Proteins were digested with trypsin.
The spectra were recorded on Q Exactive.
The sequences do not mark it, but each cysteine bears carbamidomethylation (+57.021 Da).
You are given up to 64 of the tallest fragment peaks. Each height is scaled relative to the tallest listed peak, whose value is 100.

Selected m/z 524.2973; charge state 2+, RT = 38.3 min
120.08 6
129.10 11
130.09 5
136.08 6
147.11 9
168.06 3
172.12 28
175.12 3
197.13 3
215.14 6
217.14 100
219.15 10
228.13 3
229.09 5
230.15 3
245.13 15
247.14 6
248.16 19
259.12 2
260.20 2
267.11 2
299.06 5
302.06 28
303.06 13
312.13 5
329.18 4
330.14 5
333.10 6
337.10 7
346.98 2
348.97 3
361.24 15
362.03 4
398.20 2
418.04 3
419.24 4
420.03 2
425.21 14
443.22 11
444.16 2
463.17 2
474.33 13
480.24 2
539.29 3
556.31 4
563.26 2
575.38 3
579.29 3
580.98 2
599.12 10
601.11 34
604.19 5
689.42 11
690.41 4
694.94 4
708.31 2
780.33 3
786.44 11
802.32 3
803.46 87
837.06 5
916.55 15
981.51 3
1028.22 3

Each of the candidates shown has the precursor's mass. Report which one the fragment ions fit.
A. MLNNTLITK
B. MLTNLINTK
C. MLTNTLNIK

It's A: MLNNTLITK.

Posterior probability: 99%
Assignments: 129.10 is y1-H2O; 130.09 is y1-NH3; 147.11 is y1; 197.13 is internal-TL-H2O; 215.14 is internal-TL; 217.14 is a2; 228.13 is internal-LN; 229.09 is internal-NN; 230.15 is y2-H2O; 245.13 is b2; 248.16 is y2; 312.13 is internal-NNT-H2O; 329.18 is internal-NTL; 330.14 is internal-NNT; 361.24 is y3; 443.22 is internal-LNNT; 474.33 is y4; 575.38 is y5; 689.42 is y6; 786.44 is y7-NH3; 803.46 is y7; 916.55 is y8